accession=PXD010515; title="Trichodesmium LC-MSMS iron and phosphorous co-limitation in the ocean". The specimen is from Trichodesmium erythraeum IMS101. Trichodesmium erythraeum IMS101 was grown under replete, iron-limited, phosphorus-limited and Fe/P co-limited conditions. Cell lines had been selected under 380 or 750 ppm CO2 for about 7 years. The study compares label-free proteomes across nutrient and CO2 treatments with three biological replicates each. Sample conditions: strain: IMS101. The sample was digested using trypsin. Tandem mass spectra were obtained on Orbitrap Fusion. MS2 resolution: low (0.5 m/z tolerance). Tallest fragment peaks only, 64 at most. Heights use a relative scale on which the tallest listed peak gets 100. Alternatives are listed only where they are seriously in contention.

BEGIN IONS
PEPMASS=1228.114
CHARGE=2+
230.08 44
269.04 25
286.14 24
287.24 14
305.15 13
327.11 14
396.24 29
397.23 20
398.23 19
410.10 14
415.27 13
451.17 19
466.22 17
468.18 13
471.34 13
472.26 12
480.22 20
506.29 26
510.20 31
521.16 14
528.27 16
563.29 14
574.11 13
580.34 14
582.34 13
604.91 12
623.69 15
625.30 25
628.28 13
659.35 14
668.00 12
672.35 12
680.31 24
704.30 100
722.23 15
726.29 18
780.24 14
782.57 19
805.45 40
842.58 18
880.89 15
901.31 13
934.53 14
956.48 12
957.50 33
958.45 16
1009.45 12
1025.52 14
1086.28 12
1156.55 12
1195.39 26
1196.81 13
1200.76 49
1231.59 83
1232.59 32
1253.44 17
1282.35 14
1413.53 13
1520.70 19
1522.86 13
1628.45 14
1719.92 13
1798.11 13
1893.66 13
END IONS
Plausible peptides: {"ANTQLPLANTSLPAEETPTETEK": 0.90}
Elemental formula: C104H171N27O41
Theoretical neutral mass: 2454.2126 Da
Backbone bonds with an ion: 8 of 22
From protein: Transferase hexapeptide repeat (Tery_3847, Q10XY5)
Neutral mass: 2454.213 Da
Order taken from the database: A1-Q4, L7-L12, P13-E15, P18-T19, E20-K23
Peaks accounted for:
- 415.27: b4
- 506.29: y4
- 510.20: b5-H2O
- 528.27: b5
- 625.30: b6
- 704.30: y6
- 805.45: y7
- 934.53: y8
- 1231.59: y11
- 1232.59: y11 iso1